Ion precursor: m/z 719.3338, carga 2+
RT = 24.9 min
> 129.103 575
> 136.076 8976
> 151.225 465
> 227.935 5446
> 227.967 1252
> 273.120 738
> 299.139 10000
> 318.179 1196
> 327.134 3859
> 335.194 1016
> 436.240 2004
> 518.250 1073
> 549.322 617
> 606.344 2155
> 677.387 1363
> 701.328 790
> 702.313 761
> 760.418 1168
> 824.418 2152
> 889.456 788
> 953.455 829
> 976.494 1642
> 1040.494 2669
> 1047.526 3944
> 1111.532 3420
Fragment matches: {"y3": 335.194, "y4": 436.240, "y5": 549.322, "y6": 606.344, "y7": 677.387, "y8": 824.418, "y9": 953.455, "y10": 1040.494, "y11": 1111.532, "b2": 327.134, "y1-H2O": 129.103, "y8-CH4SO": 760.418, "y10-CH4SO": 976.494, "y11-CH4SO": 1047.526, "a2": 299.139, "imm. Y": 136.076}
Call: YYASEM(+15.99)AGLTTSK
How sure: 99%
PTMs: oxidation on M6
Chemical formula: C62H96N14O23S
Precursor error: +2.6 ppm
Explained intensity: 79%
Cleavages seen: 9 of 12
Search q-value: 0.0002
Observed mass: 1436.653 Da

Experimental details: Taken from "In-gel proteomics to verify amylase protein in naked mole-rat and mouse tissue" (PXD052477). Organisms in this study: Mus musculus and Heterocephalus glaber. Sample conditions: extract: in-gel tryptic digest. The peptides come from proteins digested with trypsin. Instrument: Orbitrap Exploris 480 (fragmentation by HCD).